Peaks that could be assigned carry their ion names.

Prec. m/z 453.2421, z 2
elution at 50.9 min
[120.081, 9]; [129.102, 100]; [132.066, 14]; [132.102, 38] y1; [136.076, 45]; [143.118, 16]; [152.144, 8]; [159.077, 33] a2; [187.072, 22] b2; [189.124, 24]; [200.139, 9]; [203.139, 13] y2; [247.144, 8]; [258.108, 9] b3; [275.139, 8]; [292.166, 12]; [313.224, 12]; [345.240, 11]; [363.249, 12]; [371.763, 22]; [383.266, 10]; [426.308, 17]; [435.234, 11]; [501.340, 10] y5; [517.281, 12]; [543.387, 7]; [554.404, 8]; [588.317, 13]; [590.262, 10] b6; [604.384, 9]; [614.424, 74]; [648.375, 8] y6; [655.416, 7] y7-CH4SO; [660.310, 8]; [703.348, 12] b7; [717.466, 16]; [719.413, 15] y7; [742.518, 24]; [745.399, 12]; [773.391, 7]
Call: DAAM[+15.9949]KGLAL
Estimated probability: 0.99
Elemental formula: C38H68N10O13S
Mass error: +0.9 ppm
Backbone bonds with an ion: 6 of 8
Species: Homo sapiens
Order not fixed by the main ion series: D1-A2, K5-G6

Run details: Organism: Homo sapiens. Recorded for this sample: extract: HLA-I bound peptides (immunoprecipitation). Protease digestion: not performed. The spectra come from Orbitrap Fusion Lumos, and fragmentation was by HCD.